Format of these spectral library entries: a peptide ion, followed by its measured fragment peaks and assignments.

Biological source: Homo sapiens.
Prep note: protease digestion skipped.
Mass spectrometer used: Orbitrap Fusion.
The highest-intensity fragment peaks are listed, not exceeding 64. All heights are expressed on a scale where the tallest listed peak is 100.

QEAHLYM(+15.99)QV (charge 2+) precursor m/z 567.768
Masse 101.07 Int. 31 (a1),
Masse 102.05 Int. 4 (E immonium),
Masse 103.25 Int. 4,
Masse 110.07 Int. 21 (H immonium),
Masse 114.34 Int. 4,
Masse 118.09 Int. 7 (y1),
Masse 129.10 Int. 9,
Masse 134.40 Int. 4,
Masse 135.08 Int. 4,
Masse 135.09 Int. 5,
Masse 136.08 Int. 30 (Y immonium),
Masse 146.06 Int. 4,
Masse 148.44 Int. 4,
Masse 165.46 Int. 4,
Masse 173.44 Int. 7,
Masse 173.45 Int. 23,
Masse 183.11 Int. 24,
Masse 195.08 Int. 6,
Masse 209.10 Int. 9 (int(AH)),
Masse 211.11 Int. 6,
Masse 228.13 Int. 52 (y2-H2O),
Masse 229.12 Int. 38 (y2-NH3),
Masse 240.10 Int. 8 (b2-H2O),
Masse 246.15 Int. 6 (y2),
Masse 293.80 Int. 7,
Masse 294.14 Int. 12,
Masse 311.14 Int. 7 (b3-H2O),
Masse 317.57 Int. 14,
Masse 317.60 Int. 14,
Masse 317.62 Int. 9,
Masse 322.19 Int. 15 (int(AHL)),
Masse 358.14 Int. 23,
Masse 362.67 Int. 9 (b6-H2O++),
Masse 413.20 Int. 37,
Masse 420.20 Int. 8,
Masse 421.18 Int. 44,
Masse 422.81 Int. 14,
Masse 422.85 Int. 11,
Masse 423.20 Int. 15,
Masse 436.19 Int. 38 (b7-H2O++),
Masse 448.19 Int. 44 (b4-H2O),
Masse 449.18 Int. 85 (b4-NH3),
Masse 466.21 Int. 11 (b4),
Masse 468.72 Int. 9,
Masse 475.22 Int. 13,
Masse 495.74 Int. 10,
Masse 518.74 Int. 22,
Masse 534.27 Int. 14,
Masse 535.80 Int. 14,
Masse 551.30 Int. 17 (a5),
Masse 561.28 Int. 37 (b5-H2O),
Masse 562.26 Int. 87 (b5-NH3),
Masse 579.29 Int. 21 (b5),
Masse 640.13 Int. 8,
Masse 642.39 Int. 8,
Masse 696.35 Int. 12,
Masse 697.33 Int. 19,
Masse 724.34 Int. 15 (b6-H2O),
Masse 725.33 Int. 100 (b6-NH3),
Masse 742.35 Int. 26 (b6),
Masse 808.37 Int. 19,
Masse 872.36 Int. 37 (b7-NH3),
Masse 882.20 Int. 11,
Masse 889.39 Int. 47 (b7)
Posterior probability: 99%

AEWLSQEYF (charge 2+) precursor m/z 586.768
Masse 101.07 Int. 3 (Q immonium),
Masse 102.05 Int. 11 (E immonium),
Masse 103.84 Int. 2,
Masse 110.07 Int. 4,
Masse 116.18 Int. 3,
Masse 120.08 Int. 68 (F immonium),
Masse 129.10 Int. 18,
Masse 132.10 Int. 4,
Masse 134.08 Int. 4,
Masse 134.09 Int. 5,
Masse 134.11 Int. 3,
Masse 135.41 Int. 3,
Masse 136.08 Int. 100 (Y immonium),
Masse 138.94 Int. 4,
Masse 159.09 Int. 72 (W immonium),
Masse 166.09 Int. 54 (y1),
Masse 173.09 Int. 8 (a2),
Masse 173.13 Int. 3 (int(LS-CO)),
Masse 173.44 Int. 7,
Masse 173.45 Int. 36,
Masse 188.07 Int. 5,
Masse 201.09 Int. 22 (b2),
Masse 201.12 Int. 4 (int(LS)),
Masse 216.10 Int. 29 (int(SQ)),
Masse 245.13 Int. 5,
Masse 247.11 Int. 7,
Masse 255.15 Int. 7,
Masse 265.12 Int. 6,
Masse 277.31 Int. 5,
Masse 300.17 Int. 7 (int(WL)),
Masse 315.22 Int. 12,
Masse 315.25 Int. 9,
Masse 315.30 Int. 6,
Masse 329.15 Int. 21 (y2),
Masse 345.14 Int. 25 (int(SQE)),
Masse 372.96 Int. 6,
Masse 387.17 Int. 39 (b3),
Masse 387.83 Int. 6,
Masse 403.23 Int. 5,
Masse 419.70 Int. 7,
Masse 419.74 Int. 7,
Masse 421.52 Int. 6,
Masse 486.29 Int. 6,
Masse 500.25 Int. 7 (b4),
Masse 515.22 Int. 21,
Masse 570.82 Int. 7,
Masse 631.91 Int. 7,
Masse 647.94 Int. 7,
Masse 817.91 Int. 8,
Masse 875.60 Int. 9,
Masse 875.73 Int. 11,
Masse 1018.33 Int. 9
Posterior probability: 99%

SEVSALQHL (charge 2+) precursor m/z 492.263
Masse 101.07 Int. 4 (Q immonium),
Masse 102.05 Int. 7 (E immonium),
Masse 110.07 Int. 31 (H immonium),
Masse 120.08 Int. 10,
Masse 126.05 Int. 15,
Masse 129.10 Int. 26,
Masse 132.10 Int. 4 (y1),
Masse 136.08 Int. 26,
Masse 154.05 Int. 19,
Masse 157.13 Int. 6,
Masse 159.08 Int. 6 (int(SA)),
Masse 159.11 Int. 5 (int(VS-CO)),
Masse 169.13 Int. 3,
Masse 171.08 Int. 23,
Masse 173.44 Int. 18,
Masse 183.11 Int. 6,
Masse 187.11 Int. 8 (int(VS)),
Masse 189.09 Int. 93 (a2),
Masse 217.08 Int. 100 (b2),
Masse 220.12 Int. 3,
Masse 221.10 Int. 5,
Masse 223.16 Int. 5,
Masse 240.13 Int. 9 (int(VSA-H2O)),
Masse 242.15 Int. 8 (int(LQ)),
Masse 244.17 Int. 4,
Masse 248.11 Int. 5,
Masse 249.10 Int. 17,
Masse 251.15 Int. 13 (y2-H2O),
Masse 258.15 Int. 9 (int(VSA)),
Masse 269.16 Int. 84 (y2),
Masse 298.14 Int. 3 (b3-H2O),
Masse 313.19 Int. 4 (int(ALQ)),
Masse 315.13 Int. 4,
Masse 315.15 Int. 5,
Masse 361.20 Int. 3,
Masse 362.18 Int. 4,
Masse 379.21 Int. 26 (y3-H2O),
Masse 380.19 Int. 23 (y3-NH3),
Masse 397.22 Int. 11 (y3),
Masse 419.51 Int. 4,
Masse 419.55 Int. 4,
Masse 435.72 Int. 10,
Masse 475.27 Int. 4,
Masse 499.29 Int. 5,
Masse 509.28 Int. 14,
Masse 510.30 Int. 15 (y4),
Masse 537.28 Int. 15,
Masse 537.35 Int. 10,
Masse 555.29 Int. 3,
Masse 581.34 Int. 16 (y5),
Masse 608.35 Int. 8,
Masse 608.42 Int. 11,
Masse 636.34 Int. 6,
Masse 636.42 Int. 13,
Masse 641.33 Int. 9,
Masse 650.36 Int. 4 (y6-H2O),
Masse 651.35 Int. 4 (y6-NH3),
Masse 668.32 Int. 6,
Masse 668.37 Int. 63 (y6),
Masse 682.43 Int. 4,
Masse 767.44 Int. 22 (y7),
Masse 799.41 Int. 5,
Masse 875.35 Int. 5,
Masse 875.45 Int. 4
Posterior probability: 99%

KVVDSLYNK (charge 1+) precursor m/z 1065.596
Masse 157.54 Int. 6,
Masse 160.26 Int. 6,
Masse 173.44 Int. 54,
Masse 173.45 Int. 32,
Masse 183.15 Int. 23,
Masse 200.18 Int. 17 (a2),
Masse 201.06 Int. 7,
Masse 213.51 Int. 8,
Masse 215.55 Int. 7,
Masse 220.90 Int. 7,
Masse 226.12 Int. 15,
Masse 239.90 Int. 7,
Masse 244.13 Int. 12,
Masse 261.16 Int. 53 (y2),
Masse 278.11 Int. 8 (int(YN)),
Masse 284.12 Int. 8 (int(VDS-H2O)),
Masse 298.14 Int. 27 (int(DSL-H2O)),
Masse 302.13 Int. 35 (int(VDS)),
Masse 315.98 Int. 12,
Masse 316.00 Int. 14,
Masse 316.02 Int. 15,
Masse 316.04 Int. 10,
Masse 316.15 Int. 29 (int(DSL)),
Masse 327.24 Int. 25 (b3),
Masse 363.24 Int. 9,
Masse 371.73 Int. 9,
Masse 387.22 Int. 10,
Masse 397.21 Int. 36,
Masse 415.22 Int. 43 (int(VDSL)),
Masse 420.68 Int. 10,
Masse 420.71 Int. 15,
Masse 424.22 Int. 53 (y3),
Masse 442.26 Int. 62 (b4),
Masse 479.21 Int. 34 (int(DSLY)),
Masse 507.30 Int. 10,
Masse 513.91 Int. 10,
Masse 529.30 Int. 23 (b5),
Masse 537.30 Int. 19 (y4),
Masse 548.26 Int. 16,
Masse 578.29 Int. 16,
Masse 614.39 Int. 98 (a6),
Masse 624.33 Int. 80,
Masse 642.38 Int. 91 (b6),
Masse 739.37 Int. 58 (y6),
Masse 777.45 Int. 61 (a7),
Masse 805.45 Int. 93 (b7),
Masse 836.97 Int. 15,
Masse 838.43 Int. 50 (y7),
Masse 865.50 Int. 26,
Masse 877.74 Int. 20,
Masse 877.84 Int. 15,
Masse 901.48 Int. 16 (b8-H2O),
Masse 937.50 Int. 69 (y8),
Masse 952.49 Int. 100,
Masse 1047.59 Int. 23 (parent-H2O),
Masse 1048.56 Int. 71 (parent-NH3)
Posterior probability: 99%

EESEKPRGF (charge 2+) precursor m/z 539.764
Masse 102.05 Int. 8 (a1),
Masse 120.08 Int. 1 (F immonium),
Masse 129.07 Int. 2,
Masse 129.10 Int. 26,
Masse 166.09 Int. 1 (y1),
Masse 168.07 Int. 1,
Masse 189.09 Int. 3 (int(ES-CO)),
Masse 195.08 Int. 6,
Masse 199.07 Int. 4 (int(ES-H2O)),
Masse 212.14 Int. 1,
Masse 213.09 Int. 6,
Masse 217.08 Int. 5 (int(ES)),
Masse 231.10 Int. 18 (a2),
Masse 237.14 Int. 2,
Masse 240.13 Int. 8,
Masse 241.08 Int. 10 (b2-H2O),
Masse 254.16 Int. 4 (int(PR)),
Masse 259.09 Int. 8 (b2),
Masse 294.17 Int. 1 (y5-NH3++),
Masse 300.12 Int. 1,
Masse 310.10 Int. 3,
Masse 327.17 Int. 2,
Masse 328.11 Int. 7 (b3-H2O),
Masse 329.19 Int. 4,
Masse 333.16 Int. 3,
Masse 337.19 Int. 2,
Masse 346.13 Int. 1 (b3),
Masse 358.20 Int. 2 (y6-H2O++),
Masse 362.18 Int. 3 (y3-NH3),
Masse 379.21 Int. 4 (y3),
Masse 382.26 Int. 1 (int(KPR)),
Masse 419.71 Int. 2 (b7-H2O++),
Masse 424.73 Int. 1,
Masse 439.15 Int. 2,
Masse 457.29 Int. 2,
Masse 458.25 Int. 2 (y4-H2O),
Masse 459.24 Int. 8 (y4-NH3),
Masse 476.26 Int. 92 (y4),
Masse 556.29 Int. 1,
Masse 586.33 Int. 2,
Masse 587.33 Int. 5 (y5-NH3),
Masse 598.33 Int. 2,
Masse 604.36 Int. 55 (y5),
Masse 606.27 Int. 2,
Masse 673.36 Int. 4,
Masse 715.39 Int. 3 (y6-H2O),
Masse 716.38 Int. 2 (y6-NH3),
Masse 719.35 Int. 9,
Masse 733.40 Int. 23 (y6),
Masse 766.40 Int. 3,
Masse 784.40 Int. 3,
Masse 802.42 Int. 6 (y7-H2O),
Masse 803.41 Int. 5 (y7-NH3),
Masse 820.43 Int. 100 (y7),
Masse 847.44 Int. 3,
Masse 895.43 Int. 3 (b8-H2O),
Masse 913.44 Int. 15 (b8),
Masse 931.46 Int. 18 (y8-H2O),
Masse 949.47 Int. 14 (y8),
Masse 959.46 Int. 1,
Masse 1024.49 Int. 2,
Masse 1042.50 Int. 10,
Masse 1060.51 Int. 46,
Masse 1078.52 Int. 22 (parent)
Posterior probability: 99%